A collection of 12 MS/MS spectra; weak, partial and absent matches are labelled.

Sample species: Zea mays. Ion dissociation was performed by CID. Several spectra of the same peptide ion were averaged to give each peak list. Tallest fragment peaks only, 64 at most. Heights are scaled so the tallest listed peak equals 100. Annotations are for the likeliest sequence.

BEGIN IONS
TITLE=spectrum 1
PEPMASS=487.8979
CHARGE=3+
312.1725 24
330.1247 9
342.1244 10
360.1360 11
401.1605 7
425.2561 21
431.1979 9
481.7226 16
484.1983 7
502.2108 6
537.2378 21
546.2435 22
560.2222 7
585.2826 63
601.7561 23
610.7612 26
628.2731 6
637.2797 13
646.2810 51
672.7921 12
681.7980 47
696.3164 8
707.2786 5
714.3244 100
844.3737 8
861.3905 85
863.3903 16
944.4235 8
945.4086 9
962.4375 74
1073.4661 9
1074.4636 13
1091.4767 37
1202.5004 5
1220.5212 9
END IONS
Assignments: y2 = 312.1725 | y3 = 425.2561 | y4 = 585.2826 | y5 = 714.3244 | y6 = 861.3905 | y6++ = 431.1979 | y7 = 962.4375 | y7++ = 481.7226 | y8 = 1091.4767 | y8++ = 546.2435 | y9 = 1220.5212 | y9++ = 610.7612 | y10++ = 646.2810 | y11++ = 681.7980 | y5-H2O = 696.3164 | y7-H2O = 944.4235 | y7-NH3 = 945.4086 | y8-H2O = 1073.4661 | y8-H2O++ = 537.2378 | y9-H2O = 1202.5004 | y9-H2O++ = 601.7561 | y10-H2O++ = 637.2797 | y11-H2O++ = 672.7921 | AEE internal = 330.1247 | EET-H2O internal = 342.1244 | EET internal = 360.1360 | AAEE internal = 401.1605
Top hit: VAAEETFEC[Carbamidomethyl]LHR (firm)
PTMs: carbamidomethylation on C9

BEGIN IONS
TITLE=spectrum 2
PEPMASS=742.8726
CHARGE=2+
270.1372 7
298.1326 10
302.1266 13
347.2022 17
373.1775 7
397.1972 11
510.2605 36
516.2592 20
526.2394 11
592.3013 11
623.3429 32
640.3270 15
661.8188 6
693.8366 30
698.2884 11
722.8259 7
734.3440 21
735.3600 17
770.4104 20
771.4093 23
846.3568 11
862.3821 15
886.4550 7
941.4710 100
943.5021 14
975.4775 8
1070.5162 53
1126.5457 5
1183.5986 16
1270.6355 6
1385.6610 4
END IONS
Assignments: y3 = 347.2022 | y4 = 510.2605 | y5 = 623.3429 | y6 = 770.4104 | y8 = 941.4710 | y9 = 1070.5162 | y10 = 1183.5986 | y10++ = 592.3013 | y11 = 1270.6355 | y12 = 1385.6610 | b3 = 302.1266 | b8 = 862.3821 | b9 = 975.4775 | b4-H2O = 397.1972 | b5-H2O = 526.2394 | b7-NH3 = 698.2884 | parent-NH3++ = 734.3440
Top hit: VN[Deamidated]SLEGNFIYATR (firm)
PTMs: deamidation on N2

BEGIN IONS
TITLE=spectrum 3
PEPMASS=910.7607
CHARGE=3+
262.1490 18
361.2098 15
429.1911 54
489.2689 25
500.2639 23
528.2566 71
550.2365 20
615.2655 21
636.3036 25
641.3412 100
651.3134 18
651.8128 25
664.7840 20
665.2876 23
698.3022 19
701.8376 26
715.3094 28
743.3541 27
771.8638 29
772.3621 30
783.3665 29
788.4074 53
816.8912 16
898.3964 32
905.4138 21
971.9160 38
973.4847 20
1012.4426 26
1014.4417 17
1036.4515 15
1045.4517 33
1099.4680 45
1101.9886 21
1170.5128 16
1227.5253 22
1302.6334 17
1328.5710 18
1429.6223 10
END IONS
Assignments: y2 = 262.1490 | y3 = 361.2098 | y4 = 489.2689 | y5 = 636.3036 | y6 = 783.3665 | y7 = 898.3964 | y8 = 1012.4426 | y9 = 1099.4680 | y9++ = 550.2365 | y10 = 1170.5128 | y11 = 1227.5253 | y12 = 1328.5710 | y12++ = 664.7840 | y13 = 1429.6223 | y13++ = 715.3094 | y18++ = 971.9160 | y19++ = 1045.4517 | y20++ = 1101.9886 | b4 = 429.1911 | b5 = 528.2566 | b6 = 641.3412 | b7 = 788.4074 | b9 = 973.4847 | y19-H2O++ = 1036.4515 | a5 = 500.2639 | y12++ iso1 = 665.2876
Top hit: VAEEVIFGQDNVTTGASNDFM[Oxidation]QVSR (firm)
PTMs: oxidation on M21

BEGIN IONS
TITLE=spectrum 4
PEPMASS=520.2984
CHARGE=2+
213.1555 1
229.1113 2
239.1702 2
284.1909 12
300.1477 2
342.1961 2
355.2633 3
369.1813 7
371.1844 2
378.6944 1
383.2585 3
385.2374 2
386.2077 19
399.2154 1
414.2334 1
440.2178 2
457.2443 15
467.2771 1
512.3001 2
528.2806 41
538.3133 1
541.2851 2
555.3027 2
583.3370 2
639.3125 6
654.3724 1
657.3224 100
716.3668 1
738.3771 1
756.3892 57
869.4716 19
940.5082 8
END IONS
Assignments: y4 = 386.2077 | y5 = 457.2443 | y6 = 528.2806 | y7 = 657.3224 | y8 = 756.3892 | y8++ = 378.6944 | y9 = 869.4716 | y10 = 940.5082 | b3 = 284.1909 | b4 = 383.2585 | b5 = 512.3001 | b6 = 583.3370 | b7 = 654.3724 | y4-NH3 = 369.1813 | y5-NH3 = 440.2178 | y7-H2O = 639.3125 | y8-H2O = 738.3771 | a4 = 355.2633 | LV internal = 213.1555 | VE internal = 229.1113 | VEA internal = 300.1477 | LVE internal = 342.1961 | VEAA internal = 371.1844
Top hit: VALVEAAPGGR (firm)
PTMs: none

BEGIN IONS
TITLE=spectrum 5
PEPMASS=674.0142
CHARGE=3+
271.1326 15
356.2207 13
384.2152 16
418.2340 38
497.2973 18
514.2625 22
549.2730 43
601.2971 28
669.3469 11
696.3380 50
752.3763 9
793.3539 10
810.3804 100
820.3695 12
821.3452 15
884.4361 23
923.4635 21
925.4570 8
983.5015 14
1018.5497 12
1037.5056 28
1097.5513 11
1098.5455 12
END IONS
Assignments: y4 = 418.2340 | y5 = 549.2730 | y6 = 696.3380 | y7 = 810.3804 | y8 = 923.4635 | y9 = 1037.5056 | b3 = 271.1326 | b4 = 384.2152 | b5 = 497.2973 | b7 = 669.3469 | b9 = 884.4361 | b10 = 983.5015 | b11 = 1097.5513 | y7-NH3 = 793.3539 | b8-H2O = 752.3763 | a4 = 356.2207 | b11 iso1 = 1098.5455
Top hit: VGNILGDTNVNINFMSVGR (firm)
PTMs: none

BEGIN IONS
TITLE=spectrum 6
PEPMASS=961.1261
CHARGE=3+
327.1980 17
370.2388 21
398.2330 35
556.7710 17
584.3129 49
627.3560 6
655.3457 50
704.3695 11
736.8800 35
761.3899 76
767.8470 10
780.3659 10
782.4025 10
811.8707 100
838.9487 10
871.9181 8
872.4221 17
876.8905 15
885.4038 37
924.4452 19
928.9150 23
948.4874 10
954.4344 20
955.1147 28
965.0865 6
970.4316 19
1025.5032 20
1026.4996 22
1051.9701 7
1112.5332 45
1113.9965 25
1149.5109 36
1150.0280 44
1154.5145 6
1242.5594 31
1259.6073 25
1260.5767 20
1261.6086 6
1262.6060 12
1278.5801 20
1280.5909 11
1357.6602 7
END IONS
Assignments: y6 = 704.3695 | y7 = 761.3899 | y8 = 924.4452 | y9 = 1025.5032 | y10 = 1112.5332 | y10++ = 556.7710 | y11 = 1259.6073 | y20++ = 1113.9965 | y21++ = 1149.5109 | y22++ = 1242.5594 | b4 = 327.1980 | b5 = 398.2330 | b6 = 584.3129 | b7 = 655.3457 | b16++ = 811.8707 | b17++ = 885.4038 | b18++ = 928.9150 | b15-NH3++ = 767.8470 | b17-NH3++ = 876.8905 | b19-H2O++ = 970.4316 | b20-H2O++ = 1051.9701 | a5 = 370.2388 | a7 = 627.3560 | parent-H2O+++ = 955.1147 | y9 iso1 = 1026.4996 | y21++ iso1 = 1150.0280
Top hit: VGGLAWATDDHSLNNAFSTYGEVLESK (good)
PTMs: none

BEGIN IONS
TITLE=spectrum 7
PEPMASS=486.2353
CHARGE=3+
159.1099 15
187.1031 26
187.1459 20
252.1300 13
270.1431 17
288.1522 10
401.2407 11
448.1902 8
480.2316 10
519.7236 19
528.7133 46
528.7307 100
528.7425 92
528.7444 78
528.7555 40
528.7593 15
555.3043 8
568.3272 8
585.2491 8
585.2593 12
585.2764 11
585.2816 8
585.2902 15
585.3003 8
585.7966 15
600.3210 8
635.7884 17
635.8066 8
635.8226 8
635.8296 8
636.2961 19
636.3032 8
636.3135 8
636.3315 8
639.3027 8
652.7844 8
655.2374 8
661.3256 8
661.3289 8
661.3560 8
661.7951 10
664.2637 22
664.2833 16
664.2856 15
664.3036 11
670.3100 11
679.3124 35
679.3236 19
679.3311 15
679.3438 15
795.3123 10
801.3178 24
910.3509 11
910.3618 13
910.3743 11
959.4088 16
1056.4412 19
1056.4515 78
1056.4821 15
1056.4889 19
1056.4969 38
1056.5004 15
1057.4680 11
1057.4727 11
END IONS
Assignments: y4 = 448.1902 | y6 = 664.2833 | y7 = 801.3178 | y9 = 959.4088 | y10 = 1056.4515 | y10++ = 528.7307 | y11++ = 585.2764 | y12++ = 635.8066 | y13++ = 679.3124 | b2 = 187.1031 | b3 = 288.1522 | b4 = 401.2407 | y10-H2O++ = 519.7236 | y13-H2O++ = 670.3100 | b3-H2O = 270.1431 | a2 = 159.1099 | parent-H2O+++ = 480.2316
Top hit: VSTIPSAHSEGEDK (firm)
PTMs: none

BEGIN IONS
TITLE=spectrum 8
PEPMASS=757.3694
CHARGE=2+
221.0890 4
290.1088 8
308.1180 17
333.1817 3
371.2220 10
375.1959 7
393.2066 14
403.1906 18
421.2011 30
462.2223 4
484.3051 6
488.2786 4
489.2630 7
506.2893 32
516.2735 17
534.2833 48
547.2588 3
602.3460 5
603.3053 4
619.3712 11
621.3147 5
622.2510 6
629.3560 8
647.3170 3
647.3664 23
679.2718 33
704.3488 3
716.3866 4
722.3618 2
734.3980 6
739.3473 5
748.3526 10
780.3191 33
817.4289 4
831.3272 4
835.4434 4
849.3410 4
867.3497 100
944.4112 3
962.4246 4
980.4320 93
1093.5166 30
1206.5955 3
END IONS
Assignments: y3 = 333.1817 | y4 = 462.2223 | y5 = 622.2510 | y6 = 679.2718 | y7 = 780.3191 | y8 = 867.3497 | y9 = 980.4320 | y10 = 1093.5166 | y10++ = 547.2588 | y11 = 1206.5955 | y12++ = 647.3170 | b2 = 221.0890 | b3 = 308.1180 | b4 = 421.2011 | b5 = 534.2833 | b6 = 647.3664 | b7 = 734.3980 | b8 = 835.4434 | y8-H2O = 849.3410 | y9-H2O = 962.4246 | b3-H2O = 290.1088 | b4-H2O = 403.1906 | b5-H2O = 516.2735 | b6-H2O = 629.3560 | b7-H2O = 716.3866 | b8-H2O = 817.4289 | a4 = 393.2066 | a5 = 506.2893 | a6 = 619.3712 | parent-H2O++ = 748.3526 | GSLI internal = 371.2220
Top hit: YGSLIISTGC[Carbamidomethyl]EASR (firm)
PTMs: carbamidomethylation on C10

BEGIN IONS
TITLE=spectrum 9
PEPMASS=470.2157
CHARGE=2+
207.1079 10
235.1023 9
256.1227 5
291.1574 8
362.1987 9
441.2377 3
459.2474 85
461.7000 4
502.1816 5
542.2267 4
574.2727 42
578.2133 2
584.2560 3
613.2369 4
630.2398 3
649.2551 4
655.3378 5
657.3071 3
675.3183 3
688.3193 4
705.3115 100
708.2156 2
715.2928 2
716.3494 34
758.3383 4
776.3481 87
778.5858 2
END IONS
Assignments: y3 = 291.1574 | y4 = 362.1987 | y5 = 459.2474 | y6 = 574.2727 | y7 = 705.3115 | y8 = 776.3481 | b2 = 235.1023 | b5 = 578.2133 | b6 = 649.2551 | y5-H2O = 441.2377 | y8-H2O = 758.3383 | a2 = 207.1079 | parent-NH3++ = 461.7000 | PAS internal = 256.1227
Top hit: YAMDPASGK (firm)
PTMs: none

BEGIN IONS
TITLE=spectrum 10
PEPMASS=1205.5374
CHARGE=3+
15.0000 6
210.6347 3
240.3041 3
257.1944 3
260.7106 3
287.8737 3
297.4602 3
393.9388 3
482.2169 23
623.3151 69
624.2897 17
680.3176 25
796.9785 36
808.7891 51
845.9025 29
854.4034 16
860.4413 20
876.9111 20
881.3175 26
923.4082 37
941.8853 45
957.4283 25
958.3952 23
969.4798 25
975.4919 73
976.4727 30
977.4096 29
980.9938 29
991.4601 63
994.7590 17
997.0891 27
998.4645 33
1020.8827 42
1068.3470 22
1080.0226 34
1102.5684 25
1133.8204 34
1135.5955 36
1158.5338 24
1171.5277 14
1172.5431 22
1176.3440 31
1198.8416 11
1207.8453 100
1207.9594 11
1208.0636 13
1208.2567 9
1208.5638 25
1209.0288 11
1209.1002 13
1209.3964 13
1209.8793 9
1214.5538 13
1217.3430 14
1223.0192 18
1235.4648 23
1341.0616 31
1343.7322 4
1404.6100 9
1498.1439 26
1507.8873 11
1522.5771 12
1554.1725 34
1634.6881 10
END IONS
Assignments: y18++ = 991.4601 | y29++ = 1634.6881 | b6 = 623.3151 | b7 = 680.3176 | b11 = 1171.5277 | b22++ = 1208.5638
Top hit: TTSGYLGSEFQESMDPSFSQVHAETPTSATEHR (tentative)

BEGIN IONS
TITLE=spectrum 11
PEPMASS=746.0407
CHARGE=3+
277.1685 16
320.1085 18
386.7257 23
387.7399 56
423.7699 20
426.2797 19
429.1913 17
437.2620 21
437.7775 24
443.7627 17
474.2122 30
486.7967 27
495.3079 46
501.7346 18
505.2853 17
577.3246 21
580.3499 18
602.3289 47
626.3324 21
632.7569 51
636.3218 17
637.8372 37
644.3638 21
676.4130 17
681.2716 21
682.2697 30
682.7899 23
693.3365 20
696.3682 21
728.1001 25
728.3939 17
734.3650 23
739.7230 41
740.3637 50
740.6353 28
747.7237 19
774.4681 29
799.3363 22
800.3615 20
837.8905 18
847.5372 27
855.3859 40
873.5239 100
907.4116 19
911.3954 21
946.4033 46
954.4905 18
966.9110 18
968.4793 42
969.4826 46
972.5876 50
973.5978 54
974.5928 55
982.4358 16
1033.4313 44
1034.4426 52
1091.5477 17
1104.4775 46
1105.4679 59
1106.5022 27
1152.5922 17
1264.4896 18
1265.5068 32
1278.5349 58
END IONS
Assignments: y6 = 799.3363 | y7 = 946.4033 | y8 = 1033.4313 | y9 = 1104.4775 | y10 = 1264.4896 | y10++ = 632.7569 | y11++ = 682.2697 | b4 = 426.2797 | b6 = 580.3499 | b8 = 774.4681 | b8++ = 387.7399 | b9 = 873.5239 | b9++ = 437.2620 | b10 = 972.5876 | b10++ = 486.7967 | b12++ = 602.3289 | parent-NH3+++ = 740.3637 | b10 iso1 = 973.5978 | b10 iso2 = 974.5928 | y8 iso1 = 1034.4426 | y9 iso1 = 1105.4679
Top hit: VGIRPGPPVVC[Carbamidomethyl]ASFC[Carbamidomethyl]DMVFK (good)
PTMs: carbamidomethylation on C11 and carbamidomethylation on C15

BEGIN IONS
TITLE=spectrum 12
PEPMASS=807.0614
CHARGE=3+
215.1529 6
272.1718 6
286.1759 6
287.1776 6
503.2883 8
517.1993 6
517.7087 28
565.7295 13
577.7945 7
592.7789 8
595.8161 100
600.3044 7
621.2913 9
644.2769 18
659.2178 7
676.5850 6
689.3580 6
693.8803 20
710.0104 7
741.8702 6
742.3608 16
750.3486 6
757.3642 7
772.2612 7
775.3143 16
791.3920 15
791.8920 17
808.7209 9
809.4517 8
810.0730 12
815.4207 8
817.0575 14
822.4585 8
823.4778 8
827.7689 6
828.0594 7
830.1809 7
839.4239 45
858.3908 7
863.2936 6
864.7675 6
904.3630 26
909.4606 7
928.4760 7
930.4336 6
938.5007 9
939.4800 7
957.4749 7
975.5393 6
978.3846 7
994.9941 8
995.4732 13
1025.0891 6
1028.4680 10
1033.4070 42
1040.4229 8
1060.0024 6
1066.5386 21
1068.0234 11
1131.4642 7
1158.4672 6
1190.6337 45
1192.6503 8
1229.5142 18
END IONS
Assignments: y7 = 822.4585 | y11 = 1190.6337 | y11++ = 595.8161 | y13++ = 693.8803 | y21+++ = 750.3486 | b7 = 644.2769 | b8 = 775.3143 | b9 = 904.3630 | b10 = 1033.4070 | b12 = 1229.5142
Top hit: VAGETGEMEEPVPGDVQIFLSSK (good)
PTMs: none